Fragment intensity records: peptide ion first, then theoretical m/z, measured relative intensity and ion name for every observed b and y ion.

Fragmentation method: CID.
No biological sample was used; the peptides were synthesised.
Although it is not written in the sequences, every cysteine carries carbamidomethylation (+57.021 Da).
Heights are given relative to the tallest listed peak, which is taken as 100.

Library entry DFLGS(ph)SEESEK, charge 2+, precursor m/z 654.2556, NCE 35
263.1026 56 b2
276.1554 4 y2
311.1400 3 y5++
354.6559 2 y6++
363.1874 20 y3
376.1867 28 b3
433.2082 12 b4
438.1552 2 y7++
466.6659 8 y8++
492.2300 21 y4
523.2079 73 y9++
596.7421 18 y10++
600.2065 5 b5
621.2726 41 y5
708.3046 11 y6
816.2811 8 b7
875.3030 16 y7
932.3245 100 y8
945.3237 7 b8
1032.3557 3 b9
1045.4086 38 y9
1161.3983 6 b10

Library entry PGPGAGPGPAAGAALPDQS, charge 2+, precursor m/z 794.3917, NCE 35
380.1928 5 b5
437.2143 2 b6
446.1881 57 y4
559.2722 20 y5
591.2885 2 b8
630.3093 7 y6
701.3464 3 y7
758.3679 11 y8
759.3784 6 b10
829.4050 3 y9
830.4155 8 b11
887.4370 3 b12
900.4421 1 y10
958.4741 9 b13
997.4949 2 y11
1029.5112 23 b14
1142.5953 100 b15
1151.5691 4 y13
1208.5906 8 y14

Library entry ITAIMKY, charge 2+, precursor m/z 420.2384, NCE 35
182.0812 23 y1
215.1390 39 b2
286.1761 3 b3
310.1761 3 y2
313.1725 2 y5++
329.7014 4 b6++
363.6964 2 y6++
399.2602 10 b4
441.2166 15 y3
530.3007 9 b5
554.3007 14 y4
625.3378 100 y5
658.3956 20 b6
726.3855 14 y6

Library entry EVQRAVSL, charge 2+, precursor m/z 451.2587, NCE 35
132.1019 5 y1
219.1339 100 y2
229.1183 3 b2
318.2024 5 y3
337.2032 2 y6++
342.1954 3 b6++
357.1768 2 b3
385.7114 18 b7++
386.7374 5 y7++
389.2395 1 y4
513.2780 2 b4
545.3406 6 y5
584.3151 6 b5
673.3992 11 y6
683.3835 61 b6
770.4155 14 b7

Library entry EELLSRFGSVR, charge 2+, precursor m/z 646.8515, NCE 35
259.0925 7 b2
274.1874 2 y2
361.2194 2 y3
372.1765 5 b3
404.7249 5 y7++
418.2408 8 y4
461.2669 4 y8++
466.7455 2 b8++
485.2606 4 b4
510.2614 2 b9++
517.8089 100 y9++
559.7957 2 b10++
565.3093 24 y5
572.2926 7 b5
582.3302 49 y10++
728.3937 8 b6
808.4424 2 y7
875.4622 2 b7
932.4836 4 b8
1019.5156 5 b9
1118.5841 18 b10

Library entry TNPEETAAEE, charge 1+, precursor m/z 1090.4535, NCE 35
442.1932 1 b4
520.2249 2 y5
571.2358 6 b5
649.2675 4 y6
672.2835 6 b6
743.3206 22 b7
778.3101 7 y7
814.3577 62 b8
875.3629 57 y8
943.4003 100 b9

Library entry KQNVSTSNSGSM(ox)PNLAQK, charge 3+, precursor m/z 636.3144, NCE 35
257.1608 2 b2
275.1714 5 y2
329.6796 2 b6++
335.6978 25 y6++
346.2085 13 y3
371.2037 1 b3
409.2155 9 y7++
430.2170 2 b8++
452.7315 12 y8++
459.2926 5 y4
470.2722 13 b4
473.7331 7 b9++
481.2422 8 y9++
502.2438 4 b10++
524.7582 14 y10++
545.7598 9 b11++
557.3042 6 b5
573.3355 11 y5
581.7797 5 y11++
619.2775 76 b12++
625.2957 58 y12++
658.3519 6 b6
670.3882 100 y6
675.8195 3 y13++
719.3356 12 y14++
724.8254 2 b14++
745.3839 5 b7
768.8698 5 y15++
781.3674 18 b15++
816.8859 8 b16++
817.4236 23 y7
825.8912 2 y16++
859.4268 12 b8
880.9152 37 b17++
889.9205 1 y17++
904.4557 7 y8
946.4589 8 b9
961.4772 8 y9
1003.4803 5 b10
1048.5092 3 y10
1090.5123 3 b11
1237.5477 6 b12

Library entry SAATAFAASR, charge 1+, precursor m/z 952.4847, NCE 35
331.1612 12 b4
333.1881 21 y3
402.1983 47 b5
404.2252 47 y4
549.2667 59 b6
551.2936 88 y5
620.3038 76 b7
622.3307 100 y6
691.3409 71 b8
723.3784 38 y7
778.3730 44 b9
794.4155 59 y8
865.4526 29 y9

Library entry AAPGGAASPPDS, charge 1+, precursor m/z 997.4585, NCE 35
318.1296 2 y3
354.1772 2 b5
415.1823 57 y4
496.2514 3 b7
502.2144 10 y5
573.2515 2 y6
583.2834 16 b8
644.2886 2 y7
680.3362 2 b9
777.3890 3 b10
855.3843 100 y10
892.4159 12 b11
926.4214 2 y11

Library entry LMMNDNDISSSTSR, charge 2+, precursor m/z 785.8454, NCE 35
245.1318 9 b2
262.1510 2 y2
363.1987 13 y3
376.1723 3 b3
426.7065 2 y8++
450.2307 17 y4
483.7280 1 y9++
490.2152 7 b4
537.2627 31 y5
541.2415 2 y10++
598.2629 3 y11++
605.2422 18 b5
624.2947 100 y6
663.7831 77 y12++
719.2851 10 b6
729.3034 10 y13++
737.3788 30 y7
834.3121 14 b7
852.4058 19 y8
947.3961 15 b8
966.4487 37 y9
1034.4281 6 b9
1081.4756 23 y10
1121.4602 3 b10
1195.5186 35 y11
1208.4922 3 b11
1309.5399 7 b12
1326.5591 24 y12
1396.5719 3 b13

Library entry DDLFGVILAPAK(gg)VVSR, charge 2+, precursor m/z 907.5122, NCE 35
344.1452 2 b3
361.2194 2 y3
460.2878 4 y4
471.2800 1 y8++
491.2137 2 b4
527.8220 1 y9++
548.2351 5 b5
584.3641 2 y10++
633.8983 1 y11++
647.3035 16 b6
662.4090 4 y12++
702.4257 2 y5
735.9432 6 y13++
760.3876 20 b7
773.4628 2 y6
792.4852 7 y14++
820.4564 1 b15++
849.9987 9 y15++
870.5156 100 y7
873.4716 18 b8
941.5527 68 y8
944.5088 20 b9
1054.6367 41 y9
1167.7208 45 y10
1266.7892 3 y11
1323.8107 7 y12
1354.7366 1 b12
1552.8734 2 b14
1639.9054 1 b15

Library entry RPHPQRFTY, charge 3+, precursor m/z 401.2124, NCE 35
182.0812 15 y1
196.1137 6 b3++
254.1611 58 b2
283.1288 6 y2
293.6528 9 y4++
308.6693 1 b5++
357.6821 4 y5++
386.7199 9 b6++
391.2201 100 b3
406.2085 93 y6++
460.2541 3 b7++
474.7379 63 y7++
488.2728 4 b4
510.7780 9 b8++
523.2643 2 y8++
586.2984 19 y4
714.3569 18 y5
811.4097 23 y6